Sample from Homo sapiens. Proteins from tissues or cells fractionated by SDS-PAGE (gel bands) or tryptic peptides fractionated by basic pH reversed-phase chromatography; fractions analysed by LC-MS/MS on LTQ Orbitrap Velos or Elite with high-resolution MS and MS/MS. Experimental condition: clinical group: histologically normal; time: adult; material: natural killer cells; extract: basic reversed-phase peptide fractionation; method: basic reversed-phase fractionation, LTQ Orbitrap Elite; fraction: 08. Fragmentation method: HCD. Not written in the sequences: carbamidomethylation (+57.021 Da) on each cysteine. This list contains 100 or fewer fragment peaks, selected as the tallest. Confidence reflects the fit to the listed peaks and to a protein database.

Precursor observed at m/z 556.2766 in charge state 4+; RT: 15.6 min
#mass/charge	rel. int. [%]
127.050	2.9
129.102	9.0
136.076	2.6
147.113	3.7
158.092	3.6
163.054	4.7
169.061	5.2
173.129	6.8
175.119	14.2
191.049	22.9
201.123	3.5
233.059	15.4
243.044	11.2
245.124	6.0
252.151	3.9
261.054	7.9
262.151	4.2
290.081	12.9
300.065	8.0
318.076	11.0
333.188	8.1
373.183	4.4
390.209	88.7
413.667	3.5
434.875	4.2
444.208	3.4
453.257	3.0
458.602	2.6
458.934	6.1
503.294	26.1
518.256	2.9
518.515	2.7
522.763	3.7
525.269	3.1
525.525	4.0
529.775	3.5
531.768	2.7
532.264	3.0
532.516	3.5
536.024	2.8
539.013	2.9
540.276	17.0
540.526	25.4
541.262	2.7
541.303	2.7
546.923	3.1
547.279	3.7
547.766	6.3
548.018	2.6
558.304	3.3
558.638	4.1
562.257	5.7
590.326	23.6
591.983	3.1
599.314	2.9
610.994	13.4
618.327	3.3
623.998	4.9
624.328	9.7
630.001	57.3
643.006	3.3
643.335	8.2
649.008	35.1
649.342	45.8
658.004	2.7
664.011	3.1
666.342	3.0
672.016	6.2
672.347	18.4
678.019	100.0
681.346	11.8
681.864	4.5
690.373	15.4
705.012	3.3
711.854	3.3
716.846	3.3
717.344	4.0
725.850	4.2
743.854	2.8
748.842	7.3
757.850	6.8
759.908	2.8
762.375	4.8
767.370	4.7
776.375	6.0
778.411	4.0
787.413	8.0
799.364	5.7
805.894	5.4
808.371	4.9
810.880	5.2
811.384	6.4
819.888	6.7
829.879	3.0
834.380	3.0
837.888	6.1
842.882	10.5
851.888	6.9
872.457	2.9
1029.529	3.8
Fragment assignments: 175.12 [y1], 262.15 [y2], 333.19 [y3], 390.21 [y4], 503.29 [y5], 252.15 [y5(2+)], 590.33 [y6], 778.41 [y8], 1029.53 [y11], 690.37 [y14(2+)], 558.30 [y16(3+)], 591.98 [y17(3+)], 610.99 [y18(3+)], 630.00 [y19(3+)], 649.01 [y20(3+)], 678.02 [y21(3+)], 191.05 [b1], 158.09 [y1-NH3], 245.12 [y2-NH3], 373.18 [y4-NH3], 681.86 [y14-NH3(2+)], 759.91 [y15-NH3(2+)], 413.67 [b8-NH3(2+)], 757.85 [b15-NH3(2+)], 808.37 [b16-NH3(2+)], 851.89 [b17-NH3(2+)], 163.05 [a1], 540.28 [precursor-CH4SO(4+)], 173.13 [internal SL-CO], 201.12 [internal SL], 540.53 [precursor-CH4SO(4+) M+1], 558.64 [y16(3+) M+1], 649.34 [y20(3+) M+1]
Ranking:
1) (carb)-M(ox)SGGGTHRPPRGPPSTSLGASR - 0.99
Modifications: carbamylation on the N-terminus and oxidation on M1
Calculated monoisotopic mass: 2221.0770 Da
Precursor error: +0.1 ppm
Source protein: Unconventional myosin-If (MYO1F, O00160)
Position in protein: 972-993